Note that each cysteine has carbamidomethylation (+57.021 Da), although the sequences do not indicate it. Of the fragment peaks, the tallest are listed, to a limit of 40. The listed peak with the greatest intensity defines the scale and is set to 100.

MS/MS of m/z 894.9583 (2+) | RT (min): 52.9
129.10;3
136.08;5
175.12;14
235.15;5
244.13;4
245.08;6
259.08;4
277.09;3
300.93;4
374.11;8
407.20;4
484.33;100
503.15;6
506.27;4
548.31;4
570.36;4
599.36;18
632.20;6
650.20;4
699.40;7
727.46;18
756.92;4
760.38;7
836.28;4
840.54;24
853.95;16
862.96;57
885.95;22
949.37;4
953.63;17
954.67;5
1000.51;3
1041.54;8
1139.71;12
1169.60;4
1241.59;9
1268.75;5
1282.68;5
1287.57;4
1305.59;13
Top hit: EM(+15.99)DEEWLLKDPIVR, probability 0.99
Calculated mass: 1787.8764 Da; Explained intensity: 83%; Backbone bonds with an ion: 10 of 13; Observed mass: 1787.902 Da
Identified fragments:
- y_1+, 175.12
- int. KD, 244.13
- int. DE, 245.08
- b_2-H2O+, 259.08
- b_2+, 277.09
- b_3-H2O+, 374.11
- y_4+, 484.33
- b_4-H2O+, 503.15
- y_9++, 570.36
- y_5+, 599.36
- b_5-H2O+, 632.20
- b_5+, 650.20
- y_11++, 699.40
- y_6+, 727.46
- y_12++, 756.92
- b_6+, 836.28
- y_7+, 840.54
- prec-CH4SO++, 862.96
- prec-H2O++, 885.95
- b_7+, 949.37
- y_8+, 953.63
- y_9+, 1139.71
- b_10-CH4SO+, 1241.59
- y_10+, 1268.75
- b_10-H2O+, 1287.57
- b_10+, 1305.59
Apparently also in the isolation window: VYSGVLQSGSYVLNSSK, 2+, precursor 894.48. Ions: b_4+ 407.20, y_5+ 548.31, y_10+ 1041.54, y_11+ 1169.60, y_12+ 1282.68

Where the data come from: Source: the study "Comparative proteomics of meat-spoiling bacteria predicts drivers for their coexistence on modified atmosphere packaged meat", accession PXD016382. Sample conditions: material: bacterial cells; medium: meat simulation medium; time: exponential growth phase. The digest was prepared with trypsin. Fragmentation was carried out by HCD, with Q Exactive HF-X as the instrument.